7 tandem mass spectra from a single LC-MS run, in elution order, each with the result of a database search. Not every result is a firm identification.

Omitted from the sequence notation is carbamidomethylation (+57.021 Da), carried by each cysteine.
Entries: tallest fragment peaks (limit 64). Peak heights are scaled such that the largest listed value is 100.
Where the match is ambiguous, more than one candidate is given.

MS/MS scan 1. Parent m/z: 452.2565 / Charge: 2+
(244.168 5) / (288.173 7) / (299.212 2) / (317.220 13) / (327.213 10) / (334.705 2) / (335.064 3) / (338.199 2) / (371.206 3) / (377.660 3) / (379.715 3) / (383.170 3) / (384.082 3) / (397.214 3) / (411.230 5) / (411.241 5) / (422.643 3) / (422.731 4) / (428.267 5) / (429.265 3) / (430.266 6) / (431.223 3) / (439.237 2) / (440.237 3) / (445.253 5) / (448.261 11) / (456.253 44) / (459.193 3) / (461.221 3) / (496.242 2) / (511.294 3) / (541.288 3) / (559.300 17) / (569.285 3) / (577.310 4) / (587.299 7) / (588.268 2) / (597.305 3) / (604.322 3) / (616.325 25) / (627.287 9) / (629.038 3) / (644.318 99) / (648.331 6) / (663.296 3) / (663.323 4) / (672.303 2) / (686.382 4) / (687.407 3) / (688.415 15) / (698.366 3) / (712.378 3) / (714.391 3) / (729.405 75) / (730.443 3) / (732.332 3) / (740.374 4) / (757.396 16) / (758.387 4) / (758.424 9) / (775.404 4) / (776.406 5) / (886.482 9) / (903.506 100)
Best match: RVAEMGLK - 0.99
Ion assignments:
(244.168 5) "?" / (288.173 7) "?" / (299.212 2) "?" / (317.220 13) "y3" / (327.213 10) "b3" / (334.705 2) "?" / (335.064 3) "?" / (338.199 2) "?" / (371.206 3) "?" / (377.660 3) "?" / (379.715 3) "?" / (383.170 3) "?" / (384.082 3) "?" / (397.214 3) "?" / (411.230 5) "?" / (411.241 5) "?" / (422.643 3) "?" / (422.731 4) "?" / (428.267 5) "?" / (429.265 3) "?" / (430.266 6) "?" / (431.223 3) "?" / (439.237 2) "b4-NH3" / (440.237 3) "?" / (445.253 5) "?" / (448.261 11) "y4" / (456.253 44) "b4" / (459.193 3) "?" / (461.221 3) "?" / (496.242 2) "?" / (511.294 3) "?" / (541.288 3) "?" / (559.300 17) "y5-H2O" / (569.285 3) "b5-H2O" / (577.310 4) "y5" / (587.299 7) "b5" / (588.268 2) "?" / (597.305 3) "?" / (604.322 3) "?" / (616.325 25) "a6" / (627.287 9) "b6-NH3" / (629.038 3) "?" / (644.318 99) "b6" / (648.331 6) "y6" / (663.296 3) "?" / (663.323 4) "?" / (672.303 2) "?" / (686.382 4) "?" / (687.407 3) "?" / (688.415 15) "?" / (698.366 3) "?" / (712.378 3) "?" / (714.391 3) "?" / (729.405 75) "y7-H2O" / (730.443 3) "?" / (732.332 3) "?" / (740.374 4) "b7-NH3" / (757.396 16) "b7" / (758.387 4) "?" / (758.424 9) "?" / (775.404 4) "?" / (776.406 5) "?" / (886.482 9) "?" / (903.506 100) "parent"

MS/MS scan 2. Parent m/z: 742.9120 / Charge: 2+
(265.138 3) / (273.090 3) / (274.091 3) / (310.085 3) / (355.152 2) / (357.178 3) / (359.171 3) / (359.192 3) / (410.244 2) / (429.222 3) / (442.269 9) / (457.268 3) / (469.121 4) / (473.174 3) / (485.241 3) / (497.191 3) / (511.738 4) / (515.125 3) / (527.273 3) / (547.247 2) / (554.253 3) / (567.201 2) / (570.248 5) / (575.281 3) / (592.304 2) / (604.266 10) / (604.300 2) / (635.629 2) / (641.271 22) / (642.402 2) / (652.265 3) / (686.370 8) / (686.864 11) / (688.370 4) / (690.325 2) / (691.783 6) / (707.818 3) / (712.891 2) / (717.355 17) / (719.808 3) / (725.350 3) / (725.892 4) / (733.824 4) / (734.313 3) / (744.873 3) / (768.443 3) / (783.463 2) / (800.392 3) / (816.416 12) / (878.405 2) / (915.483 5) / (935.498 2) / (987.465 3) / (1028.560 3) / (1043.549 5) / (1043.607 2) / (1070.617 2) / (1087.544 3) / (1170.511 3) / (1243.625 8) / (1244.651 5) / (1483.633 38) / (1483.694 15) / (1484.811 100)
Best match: LKAEGAVVLGEGADR - 0.90
Ion assignments:
(265.138 3) "?" / (273.090 3) "?" / (274.091 3) "?" / (310.085 3) "?" / (355.152 2) "?" / (357.178 3) "?" / (359.171 3) "?" / (359.192 3) "?" / (410.244 2) "?" / (429.222 3) "?" / (442.269 9) "b4" / (457.268 3) "?" / (469.121 4) "?" / (473.174 3) "?" / (485.241 3) "?" / (497.191 3) "?" / (511.738 4) "?" / (515.125 3) "?" / (527.273 3) "?" / (547.247 2) "y5" / (554.253 3) "?" / (567.201 2) "?" / (570.248 5) "?" / (575.281 3) "?" / (592.304 2) "?" / (604.266 10) "y6" / (604.300 2) "?" / (635.629 2) "?" / (641.271 22) "?" / (642.402 2) "?" / (652.265 3) "?" / (686.370 8) "y14 2+" / (686.864 11) "?" / (688.370 4) "?" / (690.325 2) "?" / (691.783 6) "?" / (707.818 3) "?" / (712.891 2) "?" / (717.355 17) "y7" / (719.808 3) "?" / (725.350 3) "?" / (725.892 4) "?" / (733.824 4) "?" / (734.313 3) "?" / (744.873 3) "?" / (768.443 3) "?" / (783.463 2) "?" / (800.392 3) "?" / (816.416 12) "y8" / (878.405 2) "?" / (915.483 5) "y9" / (935.498 2) "?" / (987.465 3) "?" / (1028.560 3) "?" / (1043.549 5) "y11" / (1043.607 2) "?" / (1070.617 2) "?" / (1087.544 3) "?" / (1170.511 3) "?" / (1243.625 8) "y13" / (1244.651 5) "?" / (1483.633 38) "?" / (1483.694 15) "?" / (1484.811 100) "parent"

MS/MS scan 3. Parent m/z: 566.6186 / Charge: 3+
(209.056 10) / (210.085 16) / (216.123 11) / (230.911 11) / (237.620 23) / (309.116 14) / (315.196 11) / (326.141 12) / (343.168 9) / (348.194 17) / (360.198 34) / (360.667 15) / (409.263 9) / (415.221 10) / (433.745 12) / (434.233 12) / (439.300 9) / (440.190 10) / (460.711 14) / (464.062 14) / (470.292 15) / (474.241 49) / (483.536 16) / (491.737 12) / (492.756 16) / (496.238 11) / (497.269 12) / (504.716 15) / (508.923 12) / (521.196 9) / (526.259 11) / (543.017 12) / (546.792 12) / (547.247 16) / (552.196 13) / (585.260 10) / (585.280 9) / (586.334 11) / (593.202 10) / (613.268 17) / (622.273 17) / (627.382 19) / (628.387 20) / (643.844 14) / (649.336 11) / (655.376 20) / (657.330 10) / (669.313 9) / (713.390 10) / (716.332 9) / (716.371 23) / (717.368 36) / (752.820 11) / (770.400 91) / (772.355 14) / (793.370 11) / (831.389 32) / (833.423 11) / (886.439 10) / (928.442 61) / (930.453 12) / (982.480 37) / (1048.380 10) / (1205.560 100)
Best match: GQKIDLDPDIENGAGR - 0.90
Ion assignments:
(209.056 10) "?" / (210.085 16) "?" / (216.123 11) "?" / (230.911 11) "?" / (237.620 23) "y5 2+" / (309.116 14) "?" / (315.196 11) "?" / (326.141 12) "?" / (343.168 9) "y4-NH3" / (348.194 17) "?" / (360.198 34) "y4" / (360.667 15) "?" / (409.263 9) "b4-H2O" / (415.221 10) "?" / (433.745 12) "?" / (434.233 12) "b8 2+" / (439.300 9) "?" / (440.190 10) "?" / (460.711 14) "?" / (464.062 14) "?" / (470.292 15) "internal KIDL" / (474.241 49) "y5" / (483.536 16) "?" / (491.737 12) "b9 2+" / (492.756 16) "?" / (496.238 11) "?" / (497.269 12) "?" / (504.716 15) "?" / (508.923 12) "?" / (521.196 9) "?" / (526.259 11) "?" / (543.017 12) "?" / (546.792 12) "?" / (547.247 16) "?" / (552.196 13) "?" / (585.260 10) "?" / (585.280 9) "y6-H2O" / (586.334 11) "?" / (593.202 10) "?" / (613.268 17) "?" / (622.273 17) "?" / (627.382 19) "a6" / (628.387 20) "?" / (643.844 14) "?" / (649.336 11) "?" / (655.376 20) "b6" / (657.330 10) "?" / (669.313 9) "?" / (713.390 10) "?" / (716.332 9) "?" / (716.371 23) "y7" / (717.368 36) "?" / (752.820 11) "?" / (770.400 91) "b7" / (772.355 14) "?" / (793.370 11) "?" / (831.389 32) "y8" / (833.423 11) "?" / (886.439 10) "?" / (928.442 61) "y9" / (930.453 12) "?" / (982.480 37) "b9" / (1048.380 10) "?" / (1205.560 100) "?"

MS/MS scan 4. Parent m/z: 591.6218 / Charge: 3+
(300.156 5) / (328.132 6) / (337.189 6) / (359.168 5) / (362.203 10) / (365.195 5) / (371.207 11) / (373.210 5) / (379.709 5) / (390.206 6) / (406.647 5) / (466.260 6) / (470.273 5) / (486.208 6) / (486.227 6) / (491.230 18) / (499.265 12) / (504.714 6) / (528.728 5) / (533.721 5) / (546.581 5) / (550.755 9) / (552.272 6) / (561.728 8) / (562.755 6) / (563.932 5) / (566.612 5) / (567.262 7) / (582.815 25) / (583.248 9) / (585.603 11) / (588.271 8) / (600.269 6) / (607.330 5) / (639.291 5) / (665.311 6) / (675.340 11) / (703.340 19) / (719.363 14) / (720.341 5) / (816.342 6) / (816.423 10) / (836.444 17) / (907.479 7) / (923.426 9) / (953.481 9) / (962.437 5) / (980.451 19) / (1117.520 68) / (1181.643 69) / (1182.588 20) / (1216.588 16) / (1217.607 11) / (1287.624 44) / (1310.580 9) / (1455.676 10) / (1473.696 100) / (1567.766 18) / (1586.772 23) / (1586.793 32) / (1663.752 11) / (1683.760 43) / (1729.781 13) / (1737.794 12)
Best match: GELWAVHGGGFYHSQK - 0.99
Ion assignments:
(300.156 5) "b3" / (328.132 6) "?" / (337.189 6) "?" / (359.168 5) "?" / (362.203 10) "y3" / (365.195 5) "internal AVHG" / (371.207 11) "internal LWA" / (373.210 5) "?" / (379.709 5) "?" / (390.206 6) "?" / (406.647 5) "?" / (466.260 6) "?" / (470.273 5) "internal LWAV" / (486.208 6) "?" / (486.227 6) "b4" / (491.230 18) "?" / (499.265 12) "y4" / (504.714 6) "?" / (528.728 5) "?" / (533.721 5) "?" / (546.581 5) "?" / (550.755 9) "y10-NH3 2+" / (552.272 6) "?" / (561.728 8) "?" / (562.755 6) "?" / (563.932 5) "?" / (566.612 5) "?" / (567.262 7) "?" / (582.815 25) "?" / (583.248 9) "?" / (585.603 11) "?" / (588.271 8) "?" / (600.269 6) "?" / (607.330 5) "?" / (639.291 5) "?" / (665.311 6) "?" / (675.340 11) "?" / (703.340 19) "?" / (719.363 14) "?" / (720.341 5) "?" / (816.342 6) "?" / (816.423 10) "?" / (836.444 17) "?" / (907.479 7) "?" / (923.426 9) "y8" / (953.481 9) "?" / (962.437 5) "y9-H2O" / (980.451 19) "y9" / (1117.520 68) "y10" / (1181.643 69) "?" / (1182.588 20) "?" / (1216.588 16) "y11" / (1217.607 11) "?" / (1287.624 44) "y12" / (1310.580 9) "?" / (1455.676 10) "y13-H2O" / (1473.696 100) "y13" / (1567.766 18) "?" / (1586.772 23) "?" / (1586.793 32) "y14" / (1663.752 11) "?" / (1683.760 43) "?" / (1729.781 13) "?" / (1737.794 12) "?"

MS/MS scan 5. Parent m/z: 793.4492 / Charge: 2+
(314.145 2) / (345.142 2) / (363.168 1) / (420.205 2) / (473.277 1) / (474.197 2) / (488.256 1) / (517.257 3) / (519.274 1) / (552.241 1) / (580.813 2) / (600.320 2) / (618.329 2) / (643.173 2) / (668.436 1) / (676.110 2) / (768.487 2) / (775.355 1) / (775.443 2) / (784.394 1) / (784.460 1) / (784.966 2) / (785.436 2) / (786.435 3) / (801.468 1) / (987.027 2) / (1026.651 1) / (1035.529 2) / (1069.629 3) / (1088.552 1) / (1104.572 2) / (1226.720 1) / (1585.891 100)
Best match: RGAIGVITLSTPSGEK - 0.60 / another sequence or form - 0.40
Ion assignments:
(314.145 2) "?" / (345.142 2) "?" / (363.168 1) "?" / (420.205 2) "y4" / (473.277 1) "?" / (474.197 2) "?" / (488.256 1) "?" / (517.257 3) "y5" / (519.274 1) "?" / (552.241 1) "?" / (580.813 2) "?" / (600.320 2) "?" / (618.329 2) "?" / (643.173 2) "?" / (668.436 1) "?" / (676.110 2) "?" / (768.487 2) "b8" / (775.355 1) "?" / (775.443 2) "?" / (784.394 1) "?" / (784.460 1) "?" / (784.966 2) "?" / (785.436 2) "?" / (786.435 3) "?" / (801.468 1) "?" / (987.027 2) "?" / (1026.651 1) "?" / (1035.529 2) "?" / (1069.629 3) "b11" / (1088.552 1) "?" / (1104.572 2) "?" / (1226.720 1) "?" / (1585.891 100) "parent"

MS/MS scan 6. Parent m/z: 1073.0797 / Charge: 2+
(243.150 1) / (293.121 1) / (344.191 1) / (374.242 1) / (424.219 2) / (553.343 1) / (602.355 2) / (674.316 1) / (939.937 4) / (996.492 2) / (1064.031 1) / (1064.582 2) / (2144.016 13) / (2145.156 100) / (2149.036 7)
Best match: IITNKPSTAGFAAGVDVELNK - 0.60 / another sequence or form - 0.40
Ion assignments:
(243.150 1) "?" / (293.121 1) "?" / (344.191 1) "?" / (374.242 1) "y3" / (424.219 2) "?" / (553.343 1) "b5-NH3" / (602.355 2) "y5" / (674.316 1) "?" / (939.937 4) "?" / (996.492 2) "?" / (1064.031 1) "?" / (1064.582 2) "parent-NH3 2+" / (2144.016 13) "?" / (2145.156 100) "parent" / (2149.036 7) "?"

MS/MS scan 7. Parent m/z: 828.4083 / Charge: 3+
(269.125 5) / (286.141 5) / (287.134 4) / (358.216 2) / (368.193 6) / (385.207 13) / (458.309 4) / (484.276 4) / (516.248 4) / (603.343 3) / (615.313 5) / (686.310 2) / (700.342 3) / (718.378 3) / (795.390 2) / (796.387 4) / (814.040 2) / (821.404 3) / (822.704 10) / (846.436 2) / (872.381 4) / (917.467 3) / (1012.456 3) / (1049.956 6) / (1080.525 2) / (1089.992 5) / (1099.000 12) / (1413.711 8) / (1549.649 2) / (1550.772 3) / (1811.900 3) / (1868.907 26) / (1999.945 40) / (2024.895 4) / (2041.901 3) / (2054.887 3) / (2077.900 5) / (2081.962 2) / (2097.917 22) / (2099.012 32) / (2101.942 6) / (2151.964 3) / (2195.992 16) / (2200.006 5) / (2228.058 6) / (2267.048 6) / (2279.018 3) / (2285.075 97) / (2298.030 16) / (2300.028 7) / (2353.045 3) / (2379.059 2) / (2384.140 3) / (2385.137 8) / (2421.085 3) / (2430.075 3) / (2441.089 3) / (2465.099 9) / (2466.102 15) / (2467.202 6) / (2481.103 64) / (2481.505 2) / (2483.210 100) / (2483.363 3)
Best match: VVGEVMGNFHPHGDASIYDALVR - 0.90
Ion assignments:
(269.125 5) "?" / (286.141 5) "internal VGE" / (287.134 4) "?" / (358.216 2) "?" / (368.193 6) "?" / (385.207 13) "b4" / (458.309 4) "y4" / (484.276 4) "b5" / (516.248 4) "?" / (603.343 3) "?" / (615.313 5) "b6" / (686.310 2) "?" / (700.342 3) "?" / (718.378 3) "?" / (795.390 2) "y22 3+" / (796.387 4) "?" / (814.040 2) "?" / (821.404 3) "?" / (822.704 10) "?" / (846.436 2) "?" / (872.381 4) "?" / (917.467 3) "?" / (1012.456 3) "?" / (1049.956 6) "?" / (1080.525 2) "?" / (1089.992 5) "?" / (1099.000 12) "?" / (1413.711 8) "y13" / (1549.649 2) "?" / (1550.772 3) "y14" / (1811.900 3) "?" / (1868.907 26) "y17" / (1999.945 40) "y18" / (2024.895 4) "?" / (2041.901 3) "?" / (2054.887 3) "?" / (2077.900 5) "?" / (2081.962 2) "?" / (2097.917 22) "?" / (2099.012 32) "y19" / (2101.942 6) "?" / (2151.964 3) "?" / (2195.992 16) "?" / (2200.006 5) "?" / (2228.058 6) "y20" / (2267.048 6) "y21-H2O" / (2279.018 3) "?" / (2285.075 97) "y21" / (2298.030 16) "?" / (2300.028 7) "?" / (2353.045 3) "?" / (2379.059 2) "?" / (2384.140 3) "y22" / (2385.137 8) "y22 isotope" / (2421.085 3) "?" / (2430.075 3) "?" / (2441.089 3) "?" / (2465.099 9) "?" / (2466.102 15) "?" / (2467.202 6) "?" / (2481.103 64) "?" / (2481.505 2) "?" / (2483.210 100) "parent" / (2483.363 3) "?"

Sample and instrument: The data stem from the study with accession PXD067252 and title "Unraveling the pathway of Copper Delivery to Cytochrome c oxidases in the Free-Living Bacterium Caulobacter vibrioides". Sample: Caulobacter vibrioides NA1000. Recorded for this sample: strain: NA1000; material: whole cells. Digestion enzyme: trypsin. Note that the instrument was timsTOF Pro.